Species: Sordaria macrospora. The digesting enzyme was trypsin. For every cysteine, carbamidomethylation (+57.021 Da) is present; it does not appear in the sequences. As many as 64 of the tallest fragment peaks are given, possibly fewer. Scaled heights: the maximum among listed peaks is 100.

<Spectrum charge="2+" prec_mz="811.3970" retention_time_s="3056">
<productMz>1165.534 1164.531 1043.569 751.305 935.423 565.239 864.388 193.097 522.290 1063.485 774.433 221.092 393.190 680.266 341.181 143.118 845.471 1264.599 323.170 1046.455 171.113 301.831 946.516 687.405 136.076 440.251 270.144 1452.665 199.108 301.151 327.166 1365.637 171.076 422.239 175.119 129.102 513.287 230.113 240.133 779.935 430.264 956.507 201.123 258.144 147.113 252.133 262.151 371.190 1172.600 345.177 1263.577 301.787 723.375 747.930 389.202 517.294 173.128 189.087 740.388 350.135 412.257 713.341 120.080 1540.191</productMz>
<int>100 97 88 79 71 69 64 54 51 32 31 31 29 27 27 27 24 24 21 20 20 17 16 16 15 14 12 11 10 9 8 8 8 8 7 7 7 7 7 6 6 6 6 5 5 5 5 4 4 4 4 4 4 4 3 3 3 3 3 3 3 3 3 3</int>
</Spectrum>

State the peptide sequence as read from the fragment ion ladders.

In neutral form, the 2+ precursor at m/z 811.3970 has a mass of 1620.779 Da.

y fragments, read from the C-terminus, starting with one water and one proton (19.018):
y1 175.119: +156.101 = R
y2 262.151: +87.032 = S
y3 393.190: +131.039 = M
y5 565.239: +172.049 = possibly D + G (order not shown)
y6 680.266: +115.027 = possibly D
y7 751.305: +71.039 = A
y8 864.388: +113.083 = L/I
y9 935.423: +71.035 = A
y10 1063.485: +128.062 = Q
y11 1164.531: +101.046 = T
The last y ion falls 457.26 short of MH+, which corresponds to a gap that this step does not resolve

The b series goes from the N-terminus, and its starting value is a proton (1.007):
b2 171.113: +170.106 = possibly A + V, or G + L/I (order not shown)
b3 258.144: +87.031 = S

b 258.144 plus y 1164.531 differs from the neutral mass plus two protons by 200.12 = possibly L/I + S, or T + V (order not shown)

These singly charged ions give only part of the sequence: <gap 170.106>S<gap 200.12>TQALA<gap 115.027><gap 172.049>MSR. L is written for L/I.

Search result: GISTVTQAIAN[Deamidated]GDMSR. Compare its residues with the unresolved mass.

- GI: calculated 170.106, observed 170.106
- TV: calculated 200.116, observed 200.12
- N[Deamidated]: calculated 115.027, observed 115.027
- GD: calculated 172.048, observed 172.049
Peptide mass: 1620.778 Da (calculated).

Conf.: confident, 99%
Peak identities:
143.118	a2+
171.076	internal ST-H2O
171.113	b2+
173.128	internal IS-CO
175.119	y1+
189.087	internal ST
201.123	internal IS
230.113	internal TQ
240.133	b3-H2O+
258.144	b3+
262.151	y2+
301.151	internal TQA
341.181	b4-H2O+
371.190	internal AIAN[Deamidated]
389.202	internal STVT
393.190	y3+
440.251	b5-H2O+
565.239	y5+
680.266	y6+
740.388	b8-H2O+
751.305	y7+
864.388	y8+
935.423	y9+
1046.455	y10-NH3+
1063.485	y10+
1164.531	y11+
1165.534	y11+ M+1